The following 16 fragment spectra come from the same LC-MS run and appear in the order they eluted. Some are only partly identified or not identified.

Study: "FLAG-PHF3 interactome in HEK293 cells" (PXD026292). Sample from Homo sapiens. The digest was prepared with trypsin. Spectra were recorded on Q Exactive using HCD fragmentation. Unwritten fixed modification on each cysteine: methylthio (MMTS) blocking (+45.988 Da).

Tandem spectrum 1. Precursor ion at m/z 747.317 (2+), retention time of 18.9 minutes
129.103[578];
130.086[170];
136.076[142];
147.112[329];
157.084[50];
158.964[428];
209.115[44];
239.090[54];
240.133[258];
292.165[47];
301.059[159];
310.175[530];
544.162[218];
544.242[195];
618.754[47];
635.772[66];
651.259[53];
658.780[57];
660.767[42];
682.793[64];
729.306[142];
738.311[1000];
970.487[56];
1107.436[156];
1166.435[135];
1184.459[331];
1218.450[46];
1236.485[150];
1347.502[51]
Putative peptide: EKEETEGETEYK with a sodium ion in place of a proton (+21.982 Da) (unlocalised)
How sure: 40%
Peak labels: 147.112 is y1 | 310.175 is y2 | 1107.436 is y9 | 1236.485 is y10 | 618.754 is y10++ | 682.793 is y11++ | 1184.459 is b10 | 1347.502 is b11 | 129.103 is y1-H2O | 130.086 is y1-NH3 | 292.165 is y2-H2O | 240.133 is b2-H2O | 1166.435 is b10-H2O | 738.311 is precursor-H2O++ | 136.076 is imm Y

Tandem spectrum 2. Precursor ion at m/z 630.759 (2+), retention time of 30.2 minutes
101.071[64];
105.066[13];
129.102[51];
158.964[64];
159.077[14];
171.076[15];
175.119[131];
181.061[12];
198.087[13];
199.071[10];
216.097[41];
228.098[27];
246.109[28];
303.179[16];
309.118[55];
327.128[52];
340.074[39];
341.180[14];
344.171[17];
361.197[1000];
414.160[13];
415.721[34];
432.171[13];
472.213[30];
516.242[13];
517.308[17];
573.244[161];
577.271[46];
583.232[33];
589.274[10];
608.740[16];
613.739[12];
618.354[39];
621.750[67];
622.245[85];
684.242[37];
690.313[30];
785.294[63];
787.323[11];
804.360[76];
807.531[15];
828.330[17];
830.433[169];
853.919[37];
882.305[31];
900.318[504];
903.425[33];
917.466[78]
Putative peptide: DSDKTDTDWR with a sodium ion in place of a proton (+21.982 Da) (unlocalised)
How sure: 90%
Peak labels: 175.119 is y1 | 361.197 is y2 | 577.271 is y4 | 340.074 is b3 | 684.242 is b6 | 785.294 is b7 | 900.318 is b8 | 344.171 is y2-NH3 | 903.425 is y7-H2O | 882.305 is b8-H2O | 621.750 is precursor-H2O++ | 622.245 is precursor-NH3++

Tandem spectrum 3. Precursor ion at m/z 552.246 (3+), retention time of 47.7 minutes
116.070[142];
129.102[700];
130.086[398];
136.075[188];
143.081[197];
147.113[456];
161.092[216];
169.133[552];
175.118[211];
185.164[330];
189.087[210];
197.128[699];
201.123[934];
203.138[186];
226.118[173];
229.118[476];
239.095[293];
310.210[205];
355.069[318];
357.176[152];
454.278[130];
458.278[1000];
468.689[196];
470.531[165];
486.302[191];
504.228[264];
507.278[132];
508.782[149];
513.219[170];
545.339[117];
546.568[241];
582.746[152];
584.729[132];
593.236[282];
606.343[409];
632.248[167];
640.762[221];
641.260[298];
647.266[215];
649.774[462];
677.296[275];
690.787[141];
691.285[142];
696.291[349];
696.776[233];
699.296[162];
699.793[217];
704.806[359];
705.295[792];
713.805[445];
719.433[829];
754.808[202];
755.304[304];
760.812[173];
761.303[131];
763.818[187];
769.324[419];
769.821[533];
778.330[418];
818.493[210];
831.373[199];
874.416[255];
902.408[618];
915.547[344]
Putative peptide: VEQLGAEGNVEESQK with a calcium ion in place of two protons (+37.947 Da); the site is not settled
How sure: 40%
Peak labels: 147.113 is y1 | 593.236 is y11++ | 649.774 is y12++ | 713.805 is y13++ | 778.330 is y14++ | 229.118 is b2 | 357.176 is b3 | 129.102 is y1-H2O | 130.086 is y1-NH3 | 584.729 is y11-NH3++ | 641.260 is y12-NH3++ | 704.806 is y13-H2O++ | 705.295 is y13-NH3++ | 769.324 is y14-H2O++ | 769.821 is y14-NH3++ | 201.123 is a2 | 546.568 is precursor-NH3+++

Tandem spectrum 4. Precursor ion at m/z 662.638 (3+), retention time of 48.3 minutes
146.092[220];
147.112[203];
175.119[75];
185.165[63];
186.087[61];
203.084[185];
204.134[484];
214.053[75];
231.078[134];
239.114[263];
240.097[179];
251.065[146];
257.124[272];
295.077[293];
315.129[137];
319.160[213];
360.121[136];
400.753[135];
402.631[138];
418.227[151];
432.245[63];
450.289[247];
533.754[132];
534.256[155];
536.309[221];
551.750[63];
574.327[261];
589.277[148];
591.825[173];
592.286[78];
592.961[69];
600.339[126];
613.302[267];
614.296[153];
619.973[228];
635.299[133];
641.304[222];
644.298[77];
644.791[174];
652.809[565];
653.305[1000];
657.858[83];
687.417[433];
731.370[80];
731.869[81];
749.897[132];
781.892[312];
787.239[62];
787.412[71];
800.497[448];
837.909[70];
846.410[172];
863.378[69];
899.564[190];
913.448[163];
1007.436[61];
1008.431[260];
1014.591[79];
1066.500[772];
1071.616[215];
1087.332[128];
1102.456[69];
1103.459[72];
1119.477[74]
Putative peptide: M(diox)METM(ox)DQGDVIIRPSSK
How sure: 55%
Alternatives: MM(diox)ETM(ox)DQGDVIIRPSSK (prob. 35%)
Same sequence; the site is what is uncertain.
Peak labels (top candidate): 147.112 is y1 | 418.227 is y4 | 574.327 is y5 | 687.417 is y6 | 800.497 is y7 | 400.753 is y7++ | 899.564 is y8 | 450.289 is y8++ | 1014.591 is y9 | 1071.616 is y10 | 536.309 is y10++ | 600.339 is y11++ | 657.858 is y12++ | 731.370 is y13++ | 781.892 is y14++ | 846.410 is y15++ | 295.077 is b2 | 787.239 is b6 | 1087.332 is b9 | 591.825 is y11-NH3++ | 749.897 is y14-CH4SO++ | 837.909 is y15-NH3++ | 641.304 is precursor-CH4SO+++ | 731.869 is y13++ iso1

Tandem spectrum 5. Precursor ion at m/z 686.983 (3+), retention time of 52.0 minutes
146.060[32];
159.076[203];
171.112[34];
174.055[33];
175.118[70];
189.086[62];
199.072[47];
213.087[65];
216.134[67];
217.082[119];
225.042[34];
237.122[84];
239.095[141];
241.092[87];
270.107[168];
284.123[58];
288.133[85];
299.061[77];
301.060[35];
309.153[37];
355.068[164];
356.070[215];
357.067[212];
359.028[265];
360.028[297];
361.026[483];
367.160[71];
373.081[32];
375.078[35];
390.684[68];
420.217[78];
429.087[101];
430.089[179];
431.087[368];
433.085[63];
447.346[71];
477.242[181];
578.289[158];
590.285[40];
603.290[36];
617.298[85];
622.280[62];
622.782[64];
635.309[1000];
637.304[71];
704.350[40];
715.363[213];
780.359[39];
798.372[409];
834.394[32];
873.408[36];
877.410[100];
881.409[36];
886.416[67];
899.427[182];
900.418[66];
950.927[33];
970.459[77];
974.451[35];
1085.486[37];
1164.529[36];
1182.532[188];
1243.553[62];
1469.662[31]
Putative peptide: ASESSKPW(kyn)PDATYGTGSASR
How sure: 85%
Modifications: oxidation to kynurenine on W8
Matched intensity: 53%
Cleavages seen: 13 of 19
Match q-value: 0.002
Peak labels: 175.118 is y1 | 420.217 is y4 | 477.242 is y5 | 578.289 is y6 | 635.309 is y7 | 798.372 is y8 | 899.427 is y9 | 970.459 is y10 | 1085.486 is y11 | 1182.532 is y12 | 1469.662 is y14 | 886.416 is y17++ | 950.927 is y18++ | 159.076 is b2 | 590.285 is b6 | 877.410 is b8 | 974.451 is b9 | 617.298 is y7-H2O | 309.153 is y7-H2O++ | 780.359 is y8-H2O | 390.684 is y8-H2O++ | 881.409 is y9-H2O | 1164.529 is y12-H2O | 834.394 is y16-NH3++ | 270.107 is b3-H2O | 1243.553 is b12-H2O | 622.280 is b12-H2O++ | 622.782 is b12-NH3++ | 189.086 is internal SE-CO | 199.072 is internal SE-H2O | 213.087 is internal PD | 216.134 is internal SK | 217.082 is internal SE | 284.123 is internal PDA | 288.133 is internal PW(kyn)

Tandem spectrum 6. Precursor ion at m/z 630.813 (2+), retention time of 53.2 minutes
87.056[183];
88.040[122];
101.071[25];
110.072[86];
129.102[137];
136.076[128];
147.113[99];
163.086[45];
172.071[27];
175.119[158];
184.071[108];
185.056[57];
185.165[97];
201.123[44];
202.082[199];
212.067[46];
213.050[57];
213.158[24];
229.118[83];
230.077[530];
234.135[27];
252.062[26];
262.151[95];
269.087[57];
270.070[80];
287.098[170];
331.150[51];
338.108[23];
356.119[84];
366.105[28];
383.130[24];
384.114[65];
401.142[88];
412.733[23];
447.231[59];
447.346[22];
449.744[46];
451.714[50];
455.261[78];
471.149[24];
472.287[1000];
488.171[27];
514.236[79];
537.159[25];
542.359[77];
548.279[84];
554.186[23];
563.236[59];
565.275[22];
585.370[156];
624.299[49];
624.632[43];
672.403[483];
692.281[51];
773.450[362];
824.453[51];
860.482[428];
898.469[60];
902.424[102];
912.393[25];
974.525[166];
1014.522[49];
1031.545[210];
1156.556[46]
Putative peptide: NN(deam)GNSTSLPLSR
How sure: 85%
Alternatives: N(deam)NGNSTSLPLSR (prob. 15%)
Same sequence; the site is what is uncertain.
Modifications: deamidation on N2
Matched intensity: 68%
Cleavages seen: 9 of 11
Peak labels (top candidate): 175.119 is y1 | 262.151 is y2 | 472.287 is y4 | 585.370 is y5 | 672.403 is y6 | 773.450 is y7 | 860.482 is y8 | 974.525 is y9 | 1031.545 is y10 | 230.077 is b2 | 287.098 is b3 | 401.142 is b4 | 488.171 is b5 | 455.261 is y4-NH3 | 1014.522 is y10-NH3 | 565.275 is y11-NH3++ | 212.067 is b2-H2O | 213.050 is b2-NH3 | 269.087 is b3-H2O | 270.070 is b3-NH3 | 383.130 is b4-H2O | 384.114 is b4-NH3 | 471.149 is b5-NH3 | 87.056 is a1 | 202.082 is a2 | 172.071 is internal GN | 201.123 is internal SL

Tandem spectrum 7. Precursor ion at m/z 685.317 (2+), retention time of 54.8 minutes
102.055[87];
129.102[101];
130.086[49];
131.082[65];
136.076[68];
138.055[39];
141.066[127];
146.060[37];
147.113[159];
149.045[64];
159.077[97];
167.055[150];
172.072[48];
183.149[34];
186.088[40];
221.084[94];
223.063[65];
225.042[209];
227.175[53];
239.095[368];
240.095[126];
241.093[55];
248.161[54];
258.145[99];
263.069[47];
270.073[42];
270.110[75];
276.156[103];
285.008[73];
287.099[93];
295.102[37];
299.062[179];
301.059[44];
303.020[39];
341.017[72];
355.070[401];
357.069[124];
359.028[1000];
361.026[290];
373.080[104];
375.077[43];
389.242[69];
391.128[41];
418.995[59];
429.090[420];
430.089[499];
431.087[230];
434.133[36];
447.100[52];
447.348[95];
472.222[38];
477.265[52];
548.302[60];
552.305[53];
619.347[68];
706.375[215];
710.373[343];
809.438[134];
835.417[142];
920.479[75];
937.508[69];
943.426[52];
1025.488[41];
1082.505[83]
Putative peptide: GTEGW(kyn)ESAATQTK
How sure: 90%
Modifications: oxidation to kynurenine on W5
Matched intensity: 18%
Cleavages seen: 10 of 12
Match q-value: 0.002
Peak labels: 147.113 is y1 | 248.161 is y2 | 477.265 is y4 | 548.302 is y5 | 619.347 is y6 | 706.375 is y7 | 835.417 is y8 | 1025.488 is y9 | 1082.505 is y10 | 159.077 is b2 | 129.102 is y1-H2O | 130.086 is y1-NH3 | 141.066 is b2-H2O | 270.110 is b3-H2O | 131.082 is a2 | 102.055 is imm E

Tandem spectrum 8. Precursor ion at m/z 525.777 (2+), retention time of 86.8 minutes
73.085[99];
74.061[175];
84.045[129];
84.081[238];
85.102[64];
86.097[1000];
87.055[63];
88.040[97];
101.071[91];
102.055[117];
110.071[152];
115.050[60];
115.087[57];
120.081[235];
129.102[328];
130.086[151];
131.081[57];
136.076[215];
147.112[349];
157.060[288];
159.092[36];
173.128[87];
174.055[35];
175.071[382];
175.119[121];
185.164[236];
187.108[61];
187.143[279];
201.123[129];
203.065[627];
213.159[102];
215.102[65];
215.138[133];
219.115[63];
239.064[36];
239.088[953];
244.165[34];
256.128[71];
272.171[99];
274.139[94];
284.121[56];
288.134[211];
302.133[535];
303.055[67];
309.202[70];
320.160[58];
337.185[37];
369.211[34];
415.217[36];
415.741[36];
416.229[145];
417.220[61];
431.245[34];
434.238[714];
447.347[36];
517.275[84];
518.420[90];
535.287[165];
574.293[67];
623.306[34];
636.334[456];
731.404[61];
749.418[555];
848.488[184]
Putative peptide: SDVLTTPW(kyn)K
How sure: 90%
Modifications: oxidation to kynurenine on W8
Matched intensity: 67%
Cleavages seen: 7 of 8
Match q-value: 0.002
Peak labels: 147.112 is y1 | 337.185 is y2 | 434.238 is y3 | 535.287 is y4 | 636.334 is y5 | 749.418 is y6 | 848.488 is y7 | 203.065 is b2 | 302.133 is b3 | 415.217 is b4 | 129.102 is y1-H2O | 130.086 is y1-NH3 | 320.160 is y2-NH3 | 517.275 is y4-H2O | 731.404 is y6-H2O | 415.741 is y7-H2O++ | 416.229 is y7-NH3++ | 284.121 is b3-H2O | 175.071 is a2 | 274.139 is a3 | 185.164 is internal VL-CO | 187.108 is internal DV-CO | 187.143 is internal LT-CO | 213.159 is internal VL | 215.102 is internal DV | 215.138 is internal LT | 288.134 is internal PW(kyn) | 74.061 is imm T | 84.081 is imm K-NH3 | 86.097 is imm L/I | 88.040 is imm D | 159.092 is imm W

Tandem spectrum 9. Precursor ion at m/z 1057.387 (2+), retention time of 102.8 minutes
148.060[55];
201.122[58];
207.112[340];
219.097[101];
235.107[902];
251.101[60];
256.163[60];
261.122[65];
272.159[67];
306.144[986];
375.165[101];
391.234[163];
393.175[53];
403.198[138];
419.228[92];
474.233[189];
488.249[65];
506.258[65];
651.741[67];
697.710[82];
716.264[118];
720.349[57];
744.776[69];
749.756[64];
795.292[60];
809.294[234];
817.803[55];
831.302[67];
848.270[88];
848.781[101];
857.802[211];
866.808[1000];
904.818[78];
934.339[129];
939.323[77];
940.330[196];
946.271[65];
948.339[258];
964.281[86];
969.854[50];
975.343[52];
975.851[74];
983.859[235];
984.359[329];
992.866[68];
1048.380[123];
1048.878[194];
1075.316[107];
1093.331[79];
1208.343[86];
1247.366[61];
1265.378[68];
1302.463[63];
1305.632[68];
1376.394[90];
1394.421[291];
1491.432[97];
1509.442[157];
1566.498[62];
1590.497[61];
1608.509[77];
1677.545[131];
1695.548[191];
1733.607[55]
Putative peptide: YAALSVDGEDENEGEDYAE with a calcium ion in place of two protons (+37.947 Da) (unlocalised)
How sure: 90%
Peak labels: 148.060 is y1 | 219.097 is y2 | 964.281 is y8 | 1093.331 is y9 | 1208.343 is y10 | 1394.421 is y12 | 1509.442 is y13 | 1608.509 is y14 | 1695.548 is y15 | 235.107 is b2 | 306.144 is b3 | 419.228 is b4 | 506.258 is b5 | 720.349 is b7 | 946.271 is y8-H2O | 1075.316 is y9-H2O | 1376.394 is y12-H2O | 1491.432 is y13-H2O | 1590.497 is y14-H2O | 1677.545 is y15-H2O | 488.249 is b5-H2O | 207.112 is a2 | 391.234 is a4 | 1048.380 is precursor-H2O++ | 1048.878 is precursor-NH3++ | 201.122 is internal LS | 256.163 is internal AAL | 272.159 is internal ALS

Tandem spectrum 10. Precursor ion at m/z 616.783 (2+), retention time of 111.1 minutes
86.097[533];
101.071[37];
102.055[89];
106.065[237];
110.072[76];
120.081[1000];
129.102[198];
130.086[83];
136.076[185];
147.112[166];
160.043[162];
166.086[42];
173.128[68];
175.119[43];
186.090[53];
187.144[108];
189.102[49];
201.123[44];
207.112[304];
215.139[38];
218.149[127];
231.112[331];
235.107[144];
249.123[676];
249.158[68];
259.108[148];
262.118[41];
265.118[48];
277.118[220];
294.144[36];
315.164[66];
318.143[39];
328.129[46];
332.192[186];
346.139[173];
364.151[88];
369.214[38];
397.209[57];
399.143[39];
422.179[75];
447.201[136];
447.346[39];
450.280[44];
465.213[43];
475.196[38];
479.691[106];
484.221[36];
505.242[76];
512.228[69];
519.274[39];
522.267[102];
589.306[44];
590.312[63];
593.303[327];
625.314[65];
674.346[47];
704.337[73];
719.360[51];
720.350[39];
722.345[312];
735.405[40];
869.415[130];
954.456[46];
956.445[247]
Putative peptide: EFSFEAW(kyn)NAK
How sure: 90%
Modifications: oxidation to kynurenine on W7
Matched intensity: 62%
Cleavages seen: 8 of 9
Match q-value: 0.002
Peak labels: 147.112 is y1 | 218.149 is y2 | 332.192 is y3 | 522.267 is y4 | 593.303 is y5 | 722.345 is y6 | 869.415 is y7 | 956.445 is y8 | 277.118 is b2 | 364.151 is b3 | 129.102 is y1-H2O | 130.086 is y1-NH3 | 201.123 is y2-NH3 | 315.164 is y3-NH3 | 505.242 is y4-NH3 | 704.337 is y6-H2O | 259.108 is b2-H2O | 346.139 is b3-H2O | 102.055 is a1 | 249.123 is a2 | 207.112 is internal FS-CO | 235.107 is internal FS | 262.118 is internal AW(kyn) | 447.201 is internal AW(kyn)NA | 120.081 is imm F

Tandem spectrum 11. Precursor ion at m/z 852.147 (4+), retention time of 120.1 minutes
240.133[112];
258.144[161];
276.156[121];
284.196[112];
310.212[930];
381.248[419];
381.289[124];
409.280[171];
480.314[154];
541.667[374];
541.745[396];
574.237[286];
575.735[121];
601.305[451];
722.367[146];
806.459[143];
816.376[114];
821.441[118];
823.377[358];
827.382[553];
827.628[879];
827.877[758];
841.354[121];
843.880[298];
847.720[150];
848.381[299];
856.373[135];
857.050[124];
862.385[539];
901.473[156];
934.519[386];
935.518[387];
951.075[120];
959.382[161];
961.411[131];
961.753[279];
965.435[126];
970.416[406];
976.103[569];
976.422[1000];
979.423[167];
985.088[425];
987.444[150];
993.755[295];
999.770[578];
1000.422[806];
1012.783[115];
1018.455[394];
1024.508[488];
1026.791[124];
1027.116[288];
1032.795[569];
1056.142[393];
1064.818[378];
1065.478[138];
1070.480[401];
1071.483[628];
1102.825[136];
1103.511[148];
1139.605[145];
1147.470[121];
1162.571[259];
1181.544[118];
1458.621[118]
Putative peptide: VPLVAPEDLRDDIIENAPTTHTEEYSGEEK with a calcium ion in place of two protons (+37.947 Da) (unlocalised)
How sure: 40%
Peak labels: 276.156 is y2 | 841.354 is y7 | 970.416 is y8 | 862.385 is y22+++ | 976.103 is y25+++ | 999.770 is y26+++ | 1032.795 is y27+++ | 1070.480 is y28+++ | 1102.825 is y29+++ | 827.382 is y29++++ | 310.212 is b3 | 409.280 is b4 | 480.314 is b5 | 821.441 is b8 | 934.519 is b9 | 258.144 is y2-H2O | 284.196 is internal LVA | 381.248 is internal PLVA | 827.628 is y29++++ iso1 | 827.877 is y29++++ iso2 | 935.518 is b9 iso1

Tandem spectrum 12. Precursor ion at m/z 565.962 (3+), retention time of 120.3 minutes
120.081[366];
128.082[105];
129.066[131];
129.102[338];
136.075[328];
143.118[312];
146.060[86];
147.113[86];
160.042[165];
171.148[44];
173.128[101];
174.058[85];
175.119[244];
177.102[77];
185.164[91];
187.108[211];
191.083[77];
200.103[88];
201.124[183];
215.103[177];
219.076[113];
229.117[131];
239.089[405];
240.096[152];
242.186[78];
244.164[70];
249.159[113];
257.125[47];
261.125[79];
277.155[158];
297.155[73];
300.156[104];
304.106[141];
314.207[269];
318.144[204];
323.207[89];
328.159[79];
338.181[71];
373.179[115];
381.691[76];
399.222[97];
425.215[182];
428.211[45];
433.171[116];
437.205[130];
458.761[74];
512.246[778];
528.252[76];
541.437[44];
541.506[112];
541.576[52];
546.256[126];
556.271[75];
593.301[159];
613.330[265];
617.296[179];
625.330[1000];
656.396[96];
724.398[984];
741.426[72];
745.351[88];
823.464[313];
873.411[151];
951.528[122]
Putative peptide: VW(diox)DLAQQVVLSSYR
How sure: 90%
Modifications: dioxidation on W2
Matched intensity: 51%
Cleavages seen: 12 of 13
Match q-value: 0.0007
Peak labels: 175.119 is y1 | 338.181 is y2 | 425.215 is y3 | 512.246 is y4 | 625.330 is y5 | 724.398 is y6 | 823.464 is y7 | 951.528 is y8 | 318.144 is b2 | 433.171 is b3 | 546.256 is b4 | 617.296 is b5 | 745.351 is b6 | 873.411 is b7 | 173.128 is internal LS-CO | 200.103 is internal AQ | 201.124 is internal LS | 229.117 is internal DL | 257.125 is internal QQ | 300.156 is internal DLA | 328.159 is internal AQQ | 428.211 is internal DLAQ | 136.075 is imm Y

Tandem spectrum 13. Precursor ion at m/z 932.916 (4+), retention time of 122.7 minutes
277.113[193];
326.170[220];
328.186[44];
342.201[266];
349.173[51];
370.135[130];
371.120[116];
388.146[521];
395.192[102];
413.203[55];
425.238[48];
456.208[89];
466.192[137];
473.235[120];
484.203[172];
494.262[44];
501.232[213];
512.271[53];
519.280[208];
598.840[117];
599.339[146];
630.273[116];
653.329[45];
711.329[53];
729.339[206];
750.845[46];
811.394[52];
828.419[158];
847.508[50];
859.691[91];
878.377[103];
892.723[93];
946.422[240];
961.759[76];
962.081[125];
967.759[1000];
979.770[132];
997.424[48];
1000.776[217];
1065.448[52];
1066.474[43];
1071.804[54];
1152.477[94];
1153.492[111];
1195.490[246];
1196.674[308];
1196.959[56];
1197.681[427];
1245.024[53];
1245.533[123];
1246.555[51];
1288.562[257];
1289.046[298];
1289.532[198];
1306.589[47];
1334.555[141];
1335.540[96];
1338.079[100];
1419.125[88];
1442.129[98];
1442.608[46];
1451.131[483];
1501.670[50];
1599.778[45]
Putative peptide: N(deam)SGQIEVVPEVSVSSSHSSVSSCLEM(ox)KDEDGLDSK
How sure: 50%
Alternatives: NSGQ(deam)IEVVPEVSVSSSHSSVSSCLEM(ox)KDEDGLDSK (prob. 30%)
Same sequence; the site is what is uncertain.
Peak labels (top candidate): 349.173 is y3 | 519.280 is y5 | 878.377 is y8 | 1153.492 is y10 | 1195.490 is y22++ | 1245.024 is y23++ | 1338.079 is y25++ | 1451.131 is y27++ | 967.759 is y27+++ | 1000.776 is y28+++ | 388.146 is b4 | 501.232 is b5 | 630.273 is b6 | 729.339 is b7 | 828.419 is b8 | 1288.562 is b25++ | 1419.125 is y27-CH4SO++ | 1442.129 is y27-H2O++ | 1442.608 is y27-NH3++ | 370.135 is b4-H2O | 371.120 is b4-NH3 | 484.203 is b5-NH3 | 711.329 is b7-H2O | 811.394 is b8-NH3 | 473.235 is a5 | 326.170 is internal VPE | 328.186 is internal EVV | 342.201 is internal IEV | 413.203 is internal PEVS | 425.238 is internal EVVP | 512.271 is internal PEVSV | 1245.533 is y23++ iso1

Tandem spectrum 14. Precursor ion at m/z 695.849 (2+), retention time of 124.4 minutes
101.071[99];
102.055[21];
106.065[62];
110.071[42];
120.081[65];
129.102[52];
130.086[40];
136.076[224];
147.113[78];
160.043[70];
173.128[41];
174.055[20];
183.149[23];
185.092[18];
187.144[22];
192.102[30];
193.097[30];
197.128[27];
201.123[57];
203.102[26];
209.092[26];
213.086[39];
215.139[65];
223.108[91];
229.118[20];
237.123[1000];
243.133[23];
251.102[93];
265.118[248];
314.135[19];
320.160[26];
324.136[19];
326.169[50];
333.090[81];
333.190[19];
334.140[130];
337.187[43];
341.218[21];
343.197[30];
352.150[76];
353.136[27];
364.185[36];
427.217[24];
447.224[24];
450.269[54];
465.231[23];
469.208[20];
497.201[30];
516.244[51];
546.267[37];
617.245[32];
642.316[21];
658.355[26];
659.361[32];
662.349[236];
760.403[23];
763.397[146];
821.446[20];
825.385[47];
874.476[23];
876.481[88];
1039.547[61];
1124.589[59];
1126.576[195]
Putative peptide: TYSYLTPDLW(kyn)K
How sure: 90%
Modifications: oxidation to kynurenine on W10
Matched intensity: 75%
Cleavages seen: 8 of 10
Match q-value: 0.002
Peak labels: 147.113 is y1 | 337.187 is y2 | 450.269 is y3 | 662.349 is y5 | 763.397 is y6 | 876.481 is y7 | 1039.547 is y8 | 1126.576 is y9 | 265.118 is b2 | 352.150 is b3 | 129.102 is y1-H2O | 130.086 is y1-NH3 | 320.160 is y2-NH3 | 334.140 is b3-H2O | 497.201 is b4-H2O | 237.123 is a2 | 185.092 is internal PD-CO | 187.144 is internal LT-CO | 197.128 is internal LT-H2O | 201.123 is internal DL-CO | 213.086 is internal PD | 215.139 is internal LT | 223.108 is internal YS-CO | 229.118 is internal DL | 251.102 is internal YS | 314.135 is internal TPD | 326.169 is internal PDL | 364.185 is internal SYL | 427.217 is internal LTPD | 465.231 is internal SYLT | 516.244 is internal PDLW(kyn) | 136.076 is imm Y

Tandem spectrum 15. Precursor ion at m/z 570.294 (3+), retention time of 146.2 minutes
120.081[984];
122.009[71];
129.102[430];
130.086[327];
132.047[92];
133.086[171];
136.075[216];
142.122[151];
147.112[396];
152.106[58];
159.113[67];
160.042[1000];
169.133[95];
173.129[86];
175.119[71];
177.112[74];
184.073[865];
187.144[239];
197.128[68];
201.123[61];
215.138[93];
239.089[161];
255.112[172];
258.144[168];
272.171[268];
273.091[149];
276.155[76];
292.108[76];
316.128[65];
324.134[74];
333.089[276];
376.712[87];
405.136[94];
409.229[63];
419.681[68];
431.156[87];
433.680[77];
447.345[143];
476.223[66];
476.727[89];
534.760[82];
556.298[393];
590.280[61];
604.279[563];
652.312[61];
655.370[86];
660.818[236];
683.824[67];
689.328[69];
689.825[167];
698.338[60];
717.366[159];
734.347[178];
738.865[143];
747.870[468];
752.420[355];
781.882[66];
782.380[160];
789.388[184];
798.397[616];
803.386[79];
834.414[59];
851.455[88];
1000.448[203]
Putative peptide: LTVQEEQIVELIEK + a calcium ion in place of two protons (+37.947 Da) (site open)
How sure: 40%
Peak labels: 147.112 is y1 | 276.155 is y2 | 698.338 is y11++ | 747.870 is y12++ | 798.397 is y13++ | 215.138 is b2 | 129.102 is y1-H2O | 130.086 is y1-NH3 | 258.144 is y2-H2O | 689.328 is y11-H2O++ | 689.825 is y11-NH3++ | 738.865 is y12-H2O++ | 789.388 is y13-H2O++ | 197.128 is b2-H2O | 187.144 is a2

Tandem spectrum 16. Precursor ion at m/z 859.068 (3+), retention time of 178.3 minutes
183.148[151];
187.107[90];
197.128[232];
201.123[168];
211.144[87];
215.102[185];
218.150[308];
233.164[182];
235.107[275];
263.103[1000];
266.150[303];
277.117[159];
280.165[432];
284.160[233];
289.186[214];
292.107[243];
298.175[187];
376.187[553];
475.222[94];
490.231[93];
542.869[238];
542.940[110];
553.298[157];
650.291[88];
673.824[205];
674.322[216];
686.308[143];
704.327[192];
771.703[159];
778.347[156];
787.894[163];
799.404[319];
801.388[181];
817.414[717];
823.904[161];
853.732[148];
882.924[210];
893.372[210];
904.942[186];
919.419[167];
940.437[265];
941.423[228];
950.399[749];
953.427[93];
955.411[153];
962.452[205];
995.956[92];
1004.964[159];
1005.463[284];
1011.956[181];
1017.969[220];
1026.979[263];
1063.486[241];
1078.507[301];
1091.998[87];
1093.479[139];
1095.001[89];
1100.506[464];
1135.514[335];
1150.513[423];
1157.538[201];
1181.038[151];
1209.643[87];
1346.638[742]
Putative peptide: unknown